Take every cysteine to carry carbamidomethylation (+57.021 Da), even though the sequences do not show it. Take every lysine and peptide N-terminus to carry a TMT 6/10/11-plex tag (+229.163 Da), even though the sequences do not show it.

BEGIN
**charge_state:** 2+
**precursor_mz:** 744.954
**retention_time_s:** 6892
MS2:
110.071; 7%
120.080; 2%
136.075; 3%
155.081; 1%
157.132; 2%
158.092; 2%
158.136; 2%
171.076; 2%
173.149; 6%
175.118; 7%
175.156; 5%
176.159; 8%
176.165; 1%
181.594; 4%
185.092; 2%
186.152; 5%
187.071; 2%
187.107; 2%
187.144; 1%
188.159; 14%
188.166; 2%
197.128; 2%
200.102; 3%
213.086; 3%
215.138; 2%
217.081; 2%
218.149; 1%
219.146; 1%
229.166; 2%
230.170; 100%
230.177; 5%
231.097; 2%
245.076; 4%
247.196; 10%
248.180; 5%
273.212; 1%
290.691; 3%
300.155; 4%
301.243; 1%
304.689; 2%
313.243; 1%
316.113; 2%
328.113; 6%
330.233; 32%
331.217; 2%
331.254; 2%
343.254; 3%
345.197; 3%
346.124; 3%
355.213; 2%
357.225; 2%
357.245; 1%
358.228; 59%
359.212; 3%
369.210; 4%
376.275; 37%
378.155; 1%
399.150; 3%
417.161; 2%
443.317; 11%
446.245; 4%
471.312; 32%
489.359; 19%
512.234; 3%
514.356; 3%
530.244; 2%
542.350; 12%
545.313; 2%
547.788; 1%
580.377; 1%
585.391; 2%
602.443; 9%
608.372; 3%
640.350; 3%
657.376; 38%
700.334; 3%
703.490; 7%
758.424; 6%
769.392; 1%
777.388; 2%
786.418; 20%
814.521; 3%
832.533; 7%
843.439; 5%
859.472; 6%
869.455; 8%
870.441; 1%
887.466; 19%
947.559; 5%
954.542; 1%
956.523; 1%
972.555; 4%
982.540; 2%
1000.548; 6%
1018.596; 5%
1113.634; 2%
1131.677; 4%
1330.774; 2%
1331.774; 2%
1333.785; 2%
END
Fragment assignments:
| m/z | ion |
|---|---|
| 187.071 | internal-AD |
| 187.144 | internal-TL-28 |
| 197.128 | internal-TL-18 |
| 213.086 | internal-ET-18 |
| 215.138 | internal-TL |
| 217.081 | internal-DE-28 |
| 230.170 | tag ion |
| 231.097 | internal-ET |
| 245.076 | internal-DE |
| 300.155 | internal-LAD |
| 316.113 | internal-ADE |
| 328.113 | internal-DET-18 |
| 330.233 | a1 |
| 346.124 | internal-DET |
| 358.228 | b1 |
| 376.275 | y1 |
| 417.161 | internal-ADET |
| 443.317 | a2 |
| 471.312 | b2 |
| 489.359 | y2 |
| 514.356 | a3 |
| 542.350 | b3 |
| 602.443 | y3 |
| 640.350 | b4-17 |
| 657.376 | b4 |
| 703.490 | y4 |
| 758.424 | a5 |
| 769.392 | b5-17 |
| 786.418 | b5 |
| 814.521 | y5-18 |
| 832.533 | y5 |
| 859.472 | a6 |
| 869.455 | b6-18 |
| 870.441 | b6-17 |
| 887.466 | b6 |
| 947.559 | y6 |
| 972.555 | a7 |
| 982.540 | b7-18 |
| 1000.548 | b7 |
| 1018.596 | y7 |
| 1113.634 | b8 |
| 1131.677 | y8 |
Suggested sequence: QLADETLLK, probability 99%
PTMs: only the fixed ones | Elemental formula: C61[13C]8H119N13[15N]2O20 | Calculated mass: 1487.8965 Da | Share of listed intensity explained: 74% | Bond coverage: 8 of 8 | From protein: Lamin-B1 (LMNB1, A0A4X1UHX7) | Location: 183-191 | Organism: Sus scrofa | Observed mass: 1487.893 Da | Order not shown by the fragments: none

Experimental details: Species of origin: Sus scrofa domesticus. Lung proteins extracted by boiling in SDS/NP-40 lysis buffer, BCA and in-gel quantitation, TMT 11-plex labelling, peptide fractionation, Orbitrap LC-MS with MS2, SPS-MS3 or RTS-MS3 acquisition. Recorded for this sample: material: lung tissue; tmt mix: control and hydrogen sulfide inhalation lung samples; fraction: fraction 4. Proteins were cut into peptides with trypsin. Tandem mass spectra were obtained on Orbitrap Fusion Lumos by means of HCD fragmentation.